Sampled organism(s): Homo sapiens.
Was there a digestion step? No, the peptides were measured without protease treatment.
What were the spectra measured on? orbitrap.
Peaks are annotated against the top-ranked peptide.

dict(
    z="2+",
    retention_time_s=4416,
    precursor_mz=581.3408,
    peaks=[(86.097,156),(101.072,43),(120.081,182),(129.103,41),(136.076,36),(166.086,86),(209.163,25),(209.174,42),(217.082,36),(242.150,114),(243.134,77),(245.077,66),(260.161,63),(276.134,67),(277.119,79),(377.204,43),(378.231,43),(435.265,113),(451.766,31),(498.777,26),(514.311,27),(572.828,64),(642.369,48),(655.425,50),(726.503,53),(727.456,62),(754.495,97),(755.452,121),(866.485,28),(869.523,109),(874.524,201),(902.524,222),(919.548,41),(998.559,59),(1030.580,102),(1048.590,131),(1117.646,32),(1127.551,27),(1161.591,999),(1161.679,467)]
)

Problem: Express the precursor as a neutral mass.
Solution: Computed: 1160.667 Da. Method: (m/z − 1.00728) × 2.

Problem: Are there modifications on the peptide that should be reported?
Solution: No, there is none to report.

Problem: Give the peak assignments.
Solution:
1161.679,p
902.524,b7
874.524,a7
120.081,immonium F
86.097,immonium L/I
755.452,b6
242.150,y2-H2O
1030.580,b8
243.134,y2-NH3
572.828,p-NH3 2+
260.161,y2
727.456,a6
642.369,b5
378.231,b6 2+
101.072,immonium Q
451.766,b7 2+
514.311,b4

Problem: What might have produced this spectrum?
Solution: {"TRQKQLFQL": 0.99}

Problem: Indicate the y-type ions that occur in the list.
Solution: y2.

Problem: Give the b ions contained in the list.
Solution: b4, b5, b6, b7 and b8.

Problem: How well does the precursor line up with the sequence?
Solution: Taking 581.3406 as the calculated m/z, the error equals +0.4 ppm.

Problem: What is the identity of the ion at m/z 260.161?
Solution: The ion at m/z 260.161 is y2, corresponding to the last 2 residues (QL), charge 1+.